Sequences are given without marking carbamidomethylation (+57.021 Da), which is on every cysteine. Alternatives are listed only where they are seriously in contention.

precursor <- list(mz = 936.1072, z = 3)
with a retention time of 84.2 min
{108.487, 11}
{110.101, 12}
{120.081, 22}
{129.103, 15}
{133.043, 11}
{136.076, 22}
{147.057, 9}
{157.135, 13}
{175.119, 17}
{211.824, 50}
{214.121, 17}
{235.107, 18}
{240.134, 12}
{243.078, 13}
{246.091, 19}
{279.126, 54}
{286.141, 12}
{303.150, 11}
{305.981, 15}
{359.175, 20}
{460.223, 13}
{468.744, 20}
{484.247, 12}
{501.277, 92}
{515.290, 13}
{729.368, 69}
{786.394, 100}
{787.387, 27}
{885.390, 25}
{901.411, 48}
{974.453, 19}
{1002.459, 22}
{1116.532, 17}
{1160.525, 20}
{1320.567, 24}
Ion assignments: 175.119 -> y1 +R, 501.277 -> y4 +PQT, 729.368 -> y6 +PM, 786.394 -> y7 +G, 901.411 -> y8 +D, 1002.459 -> y9 +T, 1160.525 -> y11 +SA, 1320.567 -> y12 +C, 246.091 -> b2 +NM, 359.175 -> b3 +I, 460.223 -> b4 +T, 787.387 -> b8, 484.247 -> y4-NH3, 133.043 -> immonium C(cam)
Candidates, best first: {"NMITGAAQMDGAILVCSATDGPMPQTR": 0.90}
Mods: only the fixed ones | Formula: C114H192N34O40S4 | Theoretical neutral mass: 2805.2918 Da | Error: +2.8 ppm | Share of listed intensity explained: 55% | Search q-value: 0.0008 | Order not shown by the fragments: N1-M2, G5-Q8, M9-V15, S17-A18, P22-M23, P24-T26

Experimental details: Derived from Clostridioides difficile 630. Experimental condition: strain: 630; material: spores; extract: total spore proteins, urea 8 M. For digestion, trypsin was used. The mass spectrometer used was Q Exactive HF, with HCD as the fragmentation method.